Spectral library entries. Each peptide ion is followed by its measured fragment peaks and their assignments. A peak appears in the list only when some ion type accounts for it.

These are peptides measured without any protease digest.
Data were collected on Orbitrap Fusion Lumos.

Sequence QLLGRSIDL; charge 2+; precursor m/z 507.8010
m/z:101.07, intensity:2, annotation:a1; m/z:132.10, intensity:11, annotation:y1; m/z:173.13, intensity:5, annotation:internal-SI-28; m/z:201.12, intensity:4, annotation:internal-SI; m/z:214.15, intensity:20, annotation:a2; m/z:224.14, intensity:9, annotation:b2-18; m/z:225.12, intensity:2, annotation:b2-17; m/z:229.12, intensity:3, annotation:y2-18; m/z:242.15, intensity:6, annotation:b2; m/z:337.22, intensity:2, annotation:b3-18
m/z:338.21, intensity:3, annotation:b3-17; m/z:355.23, intensity:2, annotation:b3; m/z:414.24, intensity:6, annotation:internal-LGRS; m/z:551.33, intensity:2, annotation:b5-17; m/z:603.34, intensity:2, annotation:y5; m/z:642.36, intensity:9, annotation:y6-18; m/z:660.37, intensity:48, annotation:y6; m/z:751.45, intensity:14, annotation:b7-17; m/z:755.44, intensity:3, annotation:y7-18; m/z:768.47, intensity:3, annotation:b7
m/z:773.45, intensity:100, annotation:y7; m/z:865.49, intensity:14, annotation:b8-18; m/z:866.47, intensity:23, annotation:b8-17; m/z:883.50, intensity:21, annotation:b8; m/z:886.53, intensity:14, annotation:y8
Confidence: 99%

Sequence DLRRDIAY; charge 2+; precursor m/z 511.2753
m/z:136.08, intensity:1, annotation:immonium Y; m/z:182.08, intensity:2, annotation:y1; m/z:253.12, intensity:1, annotation:y2; m/z:541.32, intensity:2, annotation:b4; m/z:639.32, intensity:4, annotation:b5-17; m/z:656.35, intensity:7, annotation:b5; m/z:752.40, intensity:4, annotation:b6-17; m/z:769.43, intensity:2, annotation:b6; m/z:812.47, intensity:1, annotation:a7; m/z:823.44, intensity:4, annotation:b7-17
m/z:840.47, intensity:2, annotation:b7; m/z:906.51, intensity:29, annotation:y7; m/z:1021.54, intensity:100, annotation:precursor
Confidence: 99%

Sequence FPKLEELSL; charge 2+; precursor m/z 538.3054
m/z:120.08, intensity:85, annotation:immonium F; m/z:132.10, intensity:40, annotation:y1; m/z:201.12, intensity:17, annotation:y2-18; m/z:217.13, intensity:7, annotation:a2; m/z:219.13, intensity:67, annotation:y2; m/z:245.13, intensity:7, annotation:b2; m/z:372.17, intensity:6, annotation:internal-LEE; m/z:486.30, intensity:29, annotation:b4; m/z:615.34, intensity:9, annotation:b5; m/z:710.41, intensity:27, annotation:internal-PKLEEL
m/z:744.39, intensity:61, annotation:b6; m/z:829.48, intensity:21, annotation:a7; m/z:839.47, intensity:9, annotation:b7-18; m/z:857.47, intensity:100, annotation:b7; m/z:926.49, intensity:9, annotation:b8-18; m/z:928.53, intensity:10, annotation:y8; m/z:944.51, intensity:48, annotation:b8
Confidence: 99%

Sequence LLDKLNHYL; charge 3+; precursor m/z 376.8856
m/z:110.07, intensity:23, annotation:immonium H; m/z:132.10, intensity:5, annotation:y1; m/z:136.08, intensity:100, annotation:immonium Y; m/z:199.18, intensity:23, annotation:a2; m/z:295.16, intensity:19, annotation:y2; m/z:357.21, intensity:4, annotation:internal-LDK; m/z:365.19, intensity:25, annotation:internal-LNH; m/z:415.17, intensity:10, annotation:internal-NHY; m/z:432.22, intensity:27, annotation:y3; m/z:452.28, intensity:4, annotation:b4-18
m/z:470.30, intensity:5, annotation:b4; m/z:471.26, intensity:4, annotation:internal-DKLN; m/z:493.29, intensity:19, annotation:internal-KLNH; m/z:528.26, intensity:10, annotation:y4-18; m/z:529.24, intensity:6, annotation:y4-17; m/z:546.27, intensity:18, annotation:y4; m/z:642.32, intensity:6, annotation:y5-17; m/z:659.35, intensity:21, annotation:y5; m/z:770.42, intensity:12, annotation:y6-17; m/z:787.44, intensity:38, annotation:y6
m/z:902.47, intensity:52, annotation:y7; m/z:1015.56, intensity:7, annotation:y8
Confidence: 99%